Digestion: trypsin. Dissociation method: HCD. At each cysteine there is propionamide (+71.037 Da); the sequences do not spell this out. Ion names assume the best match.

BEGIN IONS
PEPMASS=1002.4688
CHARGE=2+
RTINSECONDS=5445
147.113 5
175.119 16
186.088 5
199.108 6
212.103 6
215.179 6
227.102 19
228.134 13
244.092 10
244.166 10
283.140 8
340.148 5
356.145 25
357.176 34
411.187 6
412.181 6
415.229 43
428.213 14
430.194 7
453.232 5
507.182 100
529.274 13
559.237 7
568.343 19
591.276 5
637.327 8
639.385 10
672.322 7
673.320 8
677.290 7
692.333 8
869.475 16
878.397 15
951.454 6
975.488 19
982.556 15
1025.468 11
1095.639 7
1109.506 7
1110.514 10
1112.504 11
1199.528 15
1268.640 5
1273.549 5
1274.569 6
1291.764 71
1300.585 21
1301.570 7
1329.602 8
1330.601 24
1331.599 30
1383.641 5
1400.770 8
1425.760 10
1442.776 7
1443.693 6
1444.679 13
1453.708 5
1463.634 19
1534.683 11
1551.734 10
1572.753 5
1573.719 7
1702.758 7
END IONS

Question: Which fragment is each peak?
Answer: y1 (147.11) | int(PGG) (212.10) | b2 (228.13) | b3-NH3 (340.15) | b3 (357.18) | y5 (415.23) | int(NELA) (428.21) | b4-NH3 (453.23) | y6 (529.27) | y7 (692.33) | y9 (878.40) | y10 (1025.47) | b10-NH3 (1109.51) | y11 (1112.50) | y12 (1199.53) | y13 (1300.59) | y14 (1463.63) | y15 (1534.68)

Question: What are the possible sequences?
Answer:
1. INELAYTSSFGEYNPGGGK (99%)

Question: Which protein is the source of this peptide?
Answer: Uncharacterized protein (PANT1444_LOCUS21748, A0A7S0I644, Phaeocystis antarctica), residues 158 to 176.